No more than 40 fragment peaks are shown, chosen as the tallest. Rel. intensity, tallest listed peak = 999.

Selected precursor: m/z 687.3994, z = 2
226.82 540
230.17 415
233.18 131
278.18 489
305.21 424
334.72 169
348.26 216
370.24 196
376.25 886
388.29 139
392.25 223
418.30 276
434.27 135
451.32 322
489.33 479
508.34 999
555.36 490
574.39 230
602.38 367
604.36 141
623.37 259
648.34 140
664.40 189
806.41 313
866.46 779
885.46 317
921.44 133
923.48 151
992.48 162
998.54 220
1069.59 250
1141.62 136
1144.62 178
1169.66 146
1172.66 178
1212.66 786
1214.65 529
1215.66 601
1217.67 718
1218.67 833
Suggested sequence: [+304.2071]-AIS[+27.9949]FDGK[+304.2071]
Certainty: 90%
Modified residues: a TMTpro tag on the N-terminus, formylation on S3 and a TMTpro tag on K7
Molecular formula: C50[13C]14H102N10[15N]4O18
Error: -0.4 ppm
Bond coverage: 6 of 6
Residues whose order the peaks leave open: none
Identified fragments: tag ion (305.21), a(1) (348.26), b(1) (376.25), y(1) (451.32), b(2) (489.33), y(2) (508.34), b(3) (604.36), y(3) (623.37), b(5) (866.46), y(5) (885.46), b(6) (923.48), y(6) (998.54)

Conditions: Digestion enzyme: trypsin. The instrument used was Orbitrap Fusion Lumos.